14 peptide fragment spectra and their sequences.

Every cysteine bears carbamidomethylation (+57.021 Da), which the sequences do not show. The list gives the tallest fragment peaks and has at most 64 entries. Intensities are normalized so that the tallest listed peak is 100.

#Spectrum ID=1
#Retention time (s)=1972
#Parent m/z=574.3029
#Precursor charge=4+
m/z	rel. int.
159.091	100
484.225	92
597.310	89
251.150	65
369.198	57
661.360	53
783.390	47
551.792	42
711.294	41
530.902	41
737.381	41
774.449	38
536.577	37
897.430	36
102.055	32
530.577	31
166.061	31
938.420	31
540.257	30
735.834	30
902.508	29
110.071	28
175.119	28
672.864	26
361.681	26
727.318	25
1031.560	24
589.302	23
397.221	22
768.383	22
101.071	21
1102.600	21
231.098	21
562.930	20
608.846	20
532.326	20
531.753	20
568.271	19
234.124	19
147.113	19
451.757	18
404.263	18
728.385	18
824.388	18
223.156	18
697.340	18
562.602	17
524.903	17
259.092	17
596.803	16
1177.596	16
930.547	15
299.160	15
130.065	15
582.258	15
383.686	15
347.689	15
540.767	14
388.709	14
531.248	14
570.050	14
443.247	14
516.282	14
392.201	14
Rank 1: (ac)-QKHSQAVEELAEQLEQTKR, probable
Formula: C96H160N30O35; Theoretical neutral mass: 2293.1662 Da; Bonds covered: 12 of 18; Protein: Myosin-9 (MYH9, P35579); Position in protein: 1192-1210; Stretches of unproven order: Q1-A6, T17-K18
Annotated peaks:
661.360,y5
551.792,y9^2
737.381,y12^2
774.449,y6
102.055,immonium E
540.257,b9^2
902.508,y7
110.071,immonium H
175.119,y1
672.864,y11^2
361.681,b6^2
1031.560,y8
101.071,immonium Q
1102.600,y9
532.326,y4
531.753,b9-NH3^2
451.757,y7^2
404.263,y3
728.385,y12-H2O^2
596.803,b10^2
531.248,b9-H2O^2
570.050,precursor-NH3^4
443.247,y7-NH3^2
516.282,y8^2

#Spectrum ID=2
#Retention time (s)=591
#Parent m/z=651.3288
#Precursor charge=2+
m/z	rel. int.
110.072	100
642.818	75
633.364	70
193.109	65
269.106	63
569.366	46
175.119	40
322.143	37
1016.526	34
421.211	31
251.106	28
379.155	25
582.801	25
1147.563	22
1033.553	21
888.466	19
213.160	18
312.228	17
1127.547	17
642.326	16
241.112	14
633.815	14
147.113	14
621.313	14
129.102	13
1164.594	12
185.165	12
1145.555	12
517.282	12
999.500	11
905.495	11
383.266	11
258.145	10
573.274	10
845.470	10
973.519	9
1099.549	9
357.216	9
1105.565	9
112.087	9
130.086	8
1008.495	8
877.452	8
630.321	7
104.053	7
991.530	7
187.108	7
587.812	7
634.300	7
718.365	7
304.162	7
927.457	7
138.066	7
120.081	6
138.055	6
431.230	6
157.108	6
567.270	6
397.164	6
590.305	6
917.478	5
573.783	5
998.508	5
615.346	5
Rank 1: HMQGIQFRER, secure
Formula: C55H88N20O15S; Theoretical neutral mass: 1300.6459 Da; Bonds covered: 6 of 9; Protein: Glycogen debranching enzyme (AGL, P35573); Position in protein: 1211-1220; Stretches of unproven order: G4-I5, Q6-R8
Annotated peaks:
110.072,immonium H
642.818,precursor-NH3^2
269.106,b2
175.119,y1
1016.526,y8-NH3
379.155,b3-H2O
582.801,y9^2
1147.563,y9-NH3
1033.553,y8
888.466,y7-NH3
1127.547,b9
642.326,precursor-H2O^2
241.112,a2
1164.594,y9
517.282,y8^2
905.495,y7
1099.549,a9
112.087,immonium R-NH3
104.053,immonium M
718.365,y5-NH3
304.162,y2
120.081,immonium F
157.108,y1-H2O
567.270,b5
397.164,b3
590.305,y4-NH3
998.508,b8

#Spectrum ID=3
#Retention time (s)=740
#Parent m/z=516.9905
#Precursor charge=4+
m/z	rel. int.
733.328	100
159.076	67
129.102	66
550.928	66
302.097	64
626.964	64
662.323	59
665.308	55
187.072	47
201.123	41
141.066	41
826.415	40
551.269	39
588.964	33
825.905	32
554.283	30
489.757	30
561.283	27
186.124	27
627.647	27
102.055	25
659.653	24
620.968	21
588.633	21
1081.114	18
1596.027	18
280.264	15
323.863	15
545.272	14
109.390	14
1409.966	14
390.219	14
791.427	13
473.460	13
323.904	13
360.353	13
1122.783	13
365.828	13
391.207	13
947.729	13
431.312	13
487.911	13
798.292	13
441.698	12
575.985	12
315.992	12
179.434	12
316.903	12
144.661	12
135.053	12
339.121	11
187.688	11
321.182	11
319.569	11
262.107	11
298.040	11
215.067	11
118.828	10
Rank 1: ADDLGKGGN(deam)EESTKTGNAGSR, probable
Formula: C80H133N27O37; Theoretical neutral mass: 2063.9356 Da; Bonds covered: 9 of 20; Protein: Superoxide dismutase [Cu-Zn] (SOD1, P00441); Position in protein: 124-144; Stretches of unproven order: G5-K6, G7-E10, S12-K14, G16-R21
Annotated peaks:
733.328,y15^2
159.076,a2
550.928,y17^3
302.097,b3
626.964,y19^3
662.323,y7
665.308,y20^3
187.072,b2
588.964,y18^3 iso1
554.283,y11^2
489.757,y10^2
561.283,y6
186.124,GK internal
102.055,immonium E
588.633,y18^3
545.272,y11-H2O^2

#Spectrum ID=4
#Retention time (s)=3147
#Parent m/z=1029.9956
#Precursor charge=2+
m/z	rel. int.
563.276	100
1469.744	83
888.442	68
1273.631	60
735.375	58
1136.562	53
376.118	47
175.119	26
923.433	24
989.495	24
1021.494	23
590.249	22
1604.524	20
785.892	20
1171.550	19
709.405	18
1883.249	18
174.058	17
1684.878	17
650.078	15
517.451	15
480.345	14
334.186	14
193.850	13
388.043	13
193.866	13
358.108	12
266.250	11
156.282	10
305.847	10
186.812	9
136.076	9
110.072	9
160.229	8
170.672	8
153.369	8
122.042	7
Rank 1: (ac)-MSDLTPVHFTPLDSSVDR, secure
Formula: C89H139N23O31S; Theoretical neutral mass: 2057.9728 Da; Bonds covered: 10 of 17; Protein: Nitric oxide synthase-interacting protein (NOSIP, Q9Y314); Position in protein: 194-211; Stretches of unproven order: S2-D3, P6-V7, P11-D13, S14-D17
Annotated peaks:
563.276,y5
1469.744,y13
888.442,y8
1273.631,y11
735.375,y13^2
1136.562,y10
376.118,b3
175.119,y1
923.433,b8
989.495,y9
1021.494,precursor-NH3^2
590.249,b5
785.892,y14^2
1171.550,b10
174.058,b1
334.186,PVH internal
358.108,b3-H2O
110.072,immonium H

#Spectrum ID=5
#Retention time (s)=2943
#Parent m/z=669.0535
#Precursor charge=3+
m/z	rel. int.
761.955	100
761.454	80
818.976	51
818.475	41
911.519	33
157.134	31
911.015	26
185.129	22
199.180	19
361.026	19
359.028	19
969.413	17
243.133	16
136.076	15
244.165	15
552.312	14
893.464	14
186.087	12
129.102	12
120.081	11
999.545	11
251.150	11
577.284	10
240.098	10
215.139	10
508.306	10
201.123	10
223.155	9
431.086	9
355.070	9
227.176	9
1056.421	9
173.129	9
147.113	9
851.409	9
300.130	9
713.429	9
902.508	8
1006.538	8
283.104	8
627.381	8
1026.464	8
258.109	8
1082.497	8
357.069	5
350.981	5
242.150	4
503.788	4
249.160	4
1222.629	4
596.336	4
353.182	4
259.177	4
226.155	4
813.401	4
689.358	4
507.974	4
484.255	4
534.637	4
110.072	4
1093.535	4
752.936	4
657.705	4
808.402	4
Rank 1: ALGQNPTNAEVLRVLGKPK, probable
Formula: C88H153N27O26; Theoretical neutral mass: 2004.1480 Da; Bonds covered: 6 of 18; Protein: Myosin light chain 4 (MYL4, P12829); Position in protein: 84-102; Stretches of unproven order: A1-L2, P6-K17
Annotated peaks:
761.955,y14^2 iso1
761.454,y14^2
818.976,y15^2 iso1
818.475,y15^2
911.519,y17^2 iso1
157.134,a2
911.015,y17^2
185.129,b2
244.165,y2
129.102,y1-H2O
147.113,y1
300.130,GQN internal
902.508,y17-NH3^2
242.150,b3
353.182,b4-NH3
226.155,y2-H2O
484.255,b5
752.936,y14-NH3^2

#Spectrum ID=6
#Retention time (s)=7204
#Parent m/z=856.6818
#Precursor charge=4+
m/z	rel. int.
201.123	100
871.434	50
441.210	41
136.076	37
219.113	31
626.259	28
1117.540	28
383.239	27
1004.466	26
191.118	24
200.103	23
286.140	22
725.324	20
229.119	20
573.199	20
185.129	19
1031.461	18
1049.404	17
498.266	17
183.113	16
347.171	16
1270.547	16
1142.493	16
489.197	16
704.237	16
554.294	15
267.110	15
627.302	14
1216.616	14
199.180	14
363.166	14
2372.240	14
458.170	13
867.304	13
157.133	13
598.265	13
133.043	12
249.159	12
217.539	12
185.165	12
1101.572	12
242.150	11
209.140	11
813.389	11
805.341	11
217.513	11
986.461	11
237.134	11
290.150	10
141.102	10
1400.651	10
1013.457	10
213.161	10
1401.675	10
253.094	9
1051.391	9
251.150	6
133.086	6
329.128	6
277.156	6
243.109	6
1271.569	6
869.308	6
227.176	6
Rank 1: DLGEENFKALVLIAFAQYLQQCPFEDHVK as its M+1 isotope, probable
Formula: C157H236N38O46S; Theoretical neutral mass: 3421.7017 Da; Bonds covered: 12 of 28; Protein: Albumin (ALB, P02768); Position in protein: 37-65; Stretches of unproven order: D1-L2, E4-F7, K8-A9, L12-Y18, L19-Q21, P23-F24, H27-K29
Annotated peaks:
201.123,a2
871.434,y7
136.076,immonium Y
219.113,AF internal
626.259,PFEDH internal
1117.540,b10
383.239,y3
1004.466,b9
191.118,AF-CO internal
200.103,AQ internal
286.140,b3
725.324,PFEDHV internal
229.119,b2
185.129,AL internal
1031.461,y8
498.266,y4
347.171,FAQ internal
1270.547,y10-NH3
1142.493,y9-NH3
489.197,PFED internal
627.302,y5
1216.616,b11
199.180,LI-CO internal
363.166,AQY internal
157.133,AL-CO internal
133.043,immonium C(cam)
249.159,YL-CO internal
185.165,LV-CO internal
242.150,LQ internal
209.140,HV-CO internal
805.341,b7
986.461,b9-H2O
237.134,HV internal
290.150,AFA internal
1400.651,y11
1013.457,y8-H2O
213.161,LV internal
253.094,DH internal
277.156,YL internal
227.176,LI internal

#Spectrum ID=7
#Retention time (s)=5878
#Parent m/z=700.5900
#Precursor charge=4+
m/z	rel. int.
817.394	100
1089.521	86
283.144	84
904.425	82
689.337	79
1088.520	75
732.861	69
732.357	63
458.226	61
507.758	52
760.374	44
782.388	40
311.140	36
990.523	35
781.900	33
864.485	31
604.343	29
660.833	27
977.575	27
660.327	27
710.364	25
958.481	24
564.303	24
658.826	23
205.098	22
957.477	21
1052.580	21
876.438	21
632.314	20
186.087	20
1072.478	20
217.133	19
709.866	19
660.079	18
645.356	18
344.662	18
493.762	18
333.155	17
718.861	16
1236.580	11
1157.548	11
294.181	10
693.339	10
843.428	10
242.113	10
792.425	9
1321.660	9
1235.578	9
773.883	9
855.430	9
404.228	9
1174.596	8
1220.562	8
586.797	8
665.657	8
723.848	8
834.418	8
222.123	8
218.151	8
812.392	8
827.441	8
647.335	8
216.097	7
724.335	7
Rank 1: SGPFGQIFRPDNFVFGQSGAGNNWAK as its M+1 isotope, probable
Formula: C128H180N36O36; Theoretical neutral mass: 2797.3361 Da; Bonds covered: 14 of 25; Stretches of unproven order: S1-P3, F4-F8, P10-N12, G16-Q17, A25-K26
Annotated peaks:
817.394,y8
1089.521,y11
904.425,y9
689.337,y6
732.861,y14-H2O^2
732.357,b13^2
760.374,y7
990.523,b9
781.900,b14^2
658.826,b12^2
205.098,FG internal
632.314,y5
186.087,GQ internal
1072.478,y11-NH3
333.155,FGQ internal
1236.580,y12
242.113,b3
855.430,b15^2
404.228,y3
723.848,b13-NH3^2
834.418,b8
218.151,y2
216.097,QS internal

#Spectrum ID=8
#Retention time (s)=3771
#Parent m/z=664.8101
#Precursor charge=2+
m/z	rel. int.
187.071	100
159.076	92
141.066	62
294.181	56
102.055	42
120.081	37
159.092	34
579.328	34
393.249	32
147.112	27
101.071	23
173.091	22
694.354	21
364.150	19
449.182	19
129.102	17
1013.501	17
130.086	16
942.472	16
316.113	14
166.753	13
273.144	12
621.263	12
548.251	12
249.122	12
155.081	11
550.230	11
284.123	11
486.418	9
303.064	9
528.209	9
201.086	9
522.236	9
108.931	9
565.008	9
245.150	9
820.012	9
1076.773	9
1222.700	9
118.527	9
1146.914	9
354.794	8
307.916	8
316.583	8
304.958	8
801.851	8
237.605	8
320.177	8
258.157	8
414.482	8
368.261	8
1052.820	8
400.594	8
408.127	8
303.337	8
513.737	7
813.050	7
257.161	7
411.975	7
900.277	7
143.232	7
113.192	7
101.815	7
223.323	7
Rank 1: GEQ(deam)ATFDWVFK, secure
Formula: C63H85N13O19; Theoretical neutral mass: 1327.6085 Da; Bonds covered: 8 of 10; Stretches of unproven order: G1-E2, T5-F6
Annotated peaks:
187.071,b2
159.076,a2
294.181,y2
102.055,immonium E
120.081,immonium F
159.092,immonium W
579.328,y4
393.249,y3
147.112,y1
173.091,AT internal
694.354,y5
364.150,TFD internal
449.182,FDW internal
129.102,y1-H2O
1013.501,y8
130.086,y1-NH3
942.472,y7
316.113,b3
548.251,FDWV internal
249.122,TF internal
155.081,AT-H2O internal
550.230,TFDW internal
201.086,Q(deam)A internal

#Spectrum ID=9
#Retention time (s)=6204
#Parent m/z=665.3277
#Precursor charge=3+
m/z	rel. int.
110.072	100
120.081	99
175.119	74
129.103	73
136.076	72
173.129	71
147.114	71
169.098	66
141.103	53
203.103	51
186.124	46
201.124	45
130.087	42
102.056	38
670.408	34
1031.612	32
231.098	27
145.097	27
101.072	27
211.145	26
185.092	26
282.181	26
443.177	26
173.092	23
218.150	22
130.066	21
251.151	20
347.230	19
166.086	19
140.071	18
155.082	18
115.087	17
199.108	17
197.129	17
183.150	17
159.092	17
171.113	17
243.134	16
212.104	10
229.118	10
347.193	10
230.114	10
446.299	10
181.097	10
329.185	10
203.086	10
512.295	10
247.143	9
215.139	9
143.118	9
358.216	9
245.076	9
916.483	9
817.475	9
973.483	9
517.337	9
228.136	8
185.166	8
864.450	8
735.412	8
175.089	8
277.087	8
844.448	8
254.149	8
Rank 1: TEPTEDSGISLEM(ox)AAVTVK, probable
Formula: C83H140N20O34S; Theoretical neutral mass: 1992.9562 Da; Bonds covered: 7 of 18; Protein: General transcription factor II-I (GTF2I, P78347); Position in protein: 222-240; Stretches of unproven order: T1-E2, P3-L11, M13-A14, T17-V18
Annotated peaks:
129.103,y1-H2O
147.114,y1
203.103,a2
130.087,y1-NH3
102.056,immonium E
231.098,b2
347.230,y3
446.299,y4
215.139,y4-NH3^2
517.337,y5
864.450,y8
735.412,y7

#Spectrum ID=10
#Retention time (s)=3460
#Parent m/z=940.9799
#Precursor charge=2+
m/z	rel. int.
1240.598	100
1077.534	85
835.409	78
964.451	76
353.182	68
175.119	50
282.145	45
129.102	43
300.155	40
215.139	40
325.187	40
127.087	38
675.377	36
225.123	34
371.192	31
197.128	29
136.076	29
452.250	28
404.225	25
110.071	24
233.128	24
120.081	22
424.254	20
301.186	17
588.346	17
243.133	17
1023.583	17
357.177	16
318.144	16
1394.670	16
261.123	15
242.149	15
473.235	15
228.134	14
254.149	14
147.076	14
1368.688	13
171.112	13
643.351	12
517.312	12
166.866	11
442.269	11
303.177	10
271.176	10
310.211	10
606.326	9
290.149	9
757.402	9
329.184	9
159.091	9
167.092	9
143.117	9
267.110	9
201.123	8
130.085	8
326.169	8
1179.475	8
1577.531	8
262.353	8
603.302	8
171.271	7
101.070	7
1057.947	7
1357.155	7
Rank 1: EIGAVK(carb)YLECSALTQR, secure
Formula: C80H133N23O27S; Theoretical neutral mass: 1879.9462 Da; Bonds covered: 13 of 15; Protein: Ras-related C3 botulinum toxin substrate 1 (RAC1, P63000); Position in protein: 148-163; Stretches of unproven order: E1-I2, V5-K6
Annotated peaks:
1240.598,y10
1077.534,y9
835.409,y7
964.451,y8
353.182,b4-H2O
175.119,y1
282.145,b3-H2O
300.155,b3
215.139,a2
675.377,y6
225.123,b2-H2O
371.192,b4
136.076,immonium Y
452.250,b5-H2O
404.225,y3
588.346,y5
243.133,b2
1394.670,y11-NH3
242.149,IGA internal
228.134,GAV internal
171.112,IG internal
517.312,y4
303.177,y2
271.176,VK(carb) internal
143.117,IG-CO internal
101.070,immonium Q

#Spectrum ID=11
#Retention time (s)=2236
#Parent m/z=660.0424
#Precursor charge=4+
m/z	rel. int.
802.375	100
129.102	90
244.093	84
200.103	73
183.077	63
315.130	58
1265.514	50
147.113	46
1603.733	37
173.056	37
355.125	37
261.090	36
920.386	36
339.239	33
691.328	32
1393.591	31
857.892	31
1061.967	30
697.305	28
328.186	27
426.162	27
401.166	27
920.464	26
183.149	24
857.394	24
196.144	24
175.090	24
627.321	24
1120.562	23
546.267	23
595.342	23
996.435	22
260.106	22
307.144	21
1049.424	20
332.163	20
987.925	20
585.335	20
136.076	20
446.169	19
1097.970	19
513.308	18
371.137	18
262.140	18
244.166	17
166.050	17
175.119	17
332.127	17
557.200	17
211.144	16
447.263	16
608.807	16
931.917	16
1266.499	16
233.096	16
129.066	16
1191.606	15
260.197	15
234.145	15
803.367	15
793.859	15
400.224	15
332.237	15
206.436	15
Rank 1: AQDGAAMEMQPLKSEEGGDGDEKDK as its M+1 isotope, probable
Formula: C105H170N30O45S2; Theoretical neutral mass: 2635.1378 Da; Bonds covered: 13 of 24; Protein: Plasma membrane calcium-transporting ATPase 1 (ATP2B1, P20020); Position in protein: 325-349; Stretches of unproven order: A1-Q2, G4-A6, M9-Q10, P11-L12, S14-E15, G17-D19, G20-K23
Annotated peaks:
802.375,y15^2
129.102,y1-H2O
244.093,QD internal
200.103,b2
183.077,b2-NH3
315.130,b3
1265.514,y12
147.113,y1
1603.733,y15
173.056,DG internal
355.125,b4-NH3
261.090,ME internal
920.386,y9
339.239,PLK internal
691.328,y6
1393.591,y13
857.892,y16-NH3^2
1061.967,y19^2
697.305,y13^2
426.162,b5-NH3
183.149,PL-CO internal
857.394,y16-H2O^2
996.435,y18^2
260.106,MQ internal
1049.424,y10
987.925,y18-NH3^2
262.140,y2
332.127,AME internal
211.144,PL internal
931.917,y17^2
233.096,ME-CO internal
129.066,GA internal
793.859,y15-NH3^2

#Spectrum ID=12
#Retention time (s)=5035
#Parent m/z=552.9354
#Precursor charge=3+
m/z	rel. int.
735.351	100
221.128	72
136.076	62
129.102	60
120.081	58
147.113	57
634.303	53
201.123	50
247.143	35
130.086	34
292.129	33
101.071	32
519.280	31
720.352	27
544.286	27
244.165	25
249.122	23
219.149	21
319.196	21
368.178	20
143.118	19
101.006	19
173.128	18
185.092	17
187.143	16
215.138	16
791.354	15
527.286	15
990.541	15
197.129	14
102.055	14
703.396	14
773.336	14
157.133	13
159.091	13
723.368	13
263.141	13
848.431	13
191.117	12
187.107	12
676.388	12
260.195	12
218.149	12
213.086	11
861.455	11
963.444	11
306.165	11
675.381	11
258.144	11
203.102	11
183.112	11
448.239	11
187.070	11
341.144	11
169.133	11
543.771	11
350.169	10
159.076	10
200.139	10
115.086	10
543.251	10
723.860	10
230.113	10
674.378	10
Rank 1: TFTTQETITN(deam)AETAK, secure
Formula: C70H113N17O29; Theoretical neutral mass: 1655.7890 Da; Bonds covered: 10 of 14; Protein: Glucose-6-phosphate isomerase (GPI, P06744); Position in protein: 212-226; Stretches of unproven order: T1-F2, T4-T7
Annotated peaks:
735.351,y7
221.128,a2
129.102,y1-H2O
120.081,immonium F
147.113,y1
634.303,y6
201.123,y2-NH3
130.086,y1-NH3
101.071,immonium Q
519.280,y5
249.122,b2
319.196,y3
368.178,y7^2
185.092,TT-H2O internal
187.143,TI-CO internal
215.138,TI internal
791.354,b7-H2O
197.129,TI-H2O internal
102.055,immonium E
848.431,y8
218.149,y2
203.102,TT internal
448.239,y4
187.070,N(deam)A internal
350.169,b3
159.076,N(deam)A-CO internal
200.139,y2-H2O
230.113,TQ internal

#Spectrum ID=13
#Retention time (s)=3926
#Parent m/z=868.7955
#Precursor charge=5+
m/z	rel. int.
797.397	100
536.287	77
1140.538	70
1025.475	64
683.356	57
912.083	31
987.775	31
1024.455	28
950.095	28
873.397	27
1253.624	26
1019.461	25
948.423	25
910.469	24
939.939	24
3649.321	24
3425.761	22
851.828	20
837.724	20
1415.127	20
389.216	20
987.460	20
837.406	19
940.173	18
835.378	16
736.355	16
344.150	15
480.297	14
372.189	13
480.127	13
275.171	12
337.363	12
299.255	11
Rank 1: EVEPEPTEDKDLEADEEDTRKKDASDDLDDLNFFNQK, probable
Formula: C182H279N47O76; Theoretical neutral mass: 4338.9412 Da; Bonds covered: 9 of 36; Protein: Eukaryotic translation initiation factor 2 subunit 2 (EIF2S2, P20042); Position in protein: 43-79; Stretches of unproven order: E1-E13, A14-D27, Q36-K37
Annotated peaks:
797.397,y6
536.287,y4
1140.538,y9
683.356,y5
1253.624,y10
910.469,y7
1415.127,y24^2
389.216,y3
372.189,y3-NH3
275.171,y2

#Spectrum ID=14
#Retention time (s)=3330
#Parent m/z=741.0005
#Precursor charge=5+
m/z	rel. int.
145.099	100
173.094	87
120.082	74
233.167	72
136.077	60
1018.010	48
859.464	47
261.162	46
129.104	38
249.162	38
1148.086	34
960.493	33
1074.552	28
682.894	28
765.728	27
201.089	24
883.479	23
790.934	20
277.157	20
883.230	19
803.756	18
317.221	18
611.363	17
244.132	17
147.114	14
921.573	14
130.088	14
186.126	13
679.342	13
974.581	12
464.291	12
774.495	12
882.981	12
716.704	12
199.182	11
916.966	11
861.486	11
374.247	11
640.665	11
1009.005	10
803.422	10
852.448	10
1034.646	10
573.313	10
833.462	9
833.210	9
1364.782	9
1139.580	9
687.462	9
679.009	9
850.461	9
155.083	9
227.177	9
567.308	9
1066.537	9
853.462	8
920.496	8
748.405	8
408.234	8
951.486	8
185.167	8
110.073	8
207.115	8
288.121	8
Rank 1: TAAESFKGKILFIFIDSDHTDNQRILEFFGLK, secure
Formula: C172H262N42O49; Theoretical neutral mass: 3699.9301 Da; Bonds covered: 16 of 31; Protein: Protein disulfide-isomerase (P4HB, P07237); Position in protein: 277-308; Stretches of unproven order: T1-A2, E4-K9, S17-D18, T20-D21, N22-E27, G30-L31
Annotated peaks:
145.099,a2
173.094,b2
120.082,immonium F
233.167,LF-CO internal
1018.010,y17^2
859.464,y14^2
261.162,LF internal
129.104,y1-H2O
1148.086,y19^2
960.493,y16^2
1074.552,y18^2
682.894,y11^2
765.728,y19^3
201.089,AE internal
790.934,y13^2
803.756,y20^3 iso1
317.221,y3
611.363,y5
244.132,b3
147.114,y1
130.088,y1-NH3
186.126,KG internal
679.342,y17^3 iso1
464.291,y4
716.704,y18^3
199.182,IL-CO internal
374.247,ILF internal
640.665,y16^3
1009.005,y17-H2O^2
803.422,y20^3
852.448,y21^3
573.313,y14^3
1364.782,y11
1139.580,y19-NH3^2
679.009,y17^3
850.461,y14-H2O^2
155.083,b2-H2O
227.177,IL internal
920.496,b9
408.234,FIF internal
951.486,y16-H2O^2
110.073,immonium H
288.121,AES internal

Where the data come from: Source species: Homo sapiens. Proteins were proteolysed with trypsin. The peptide ions were fragmented by HCD.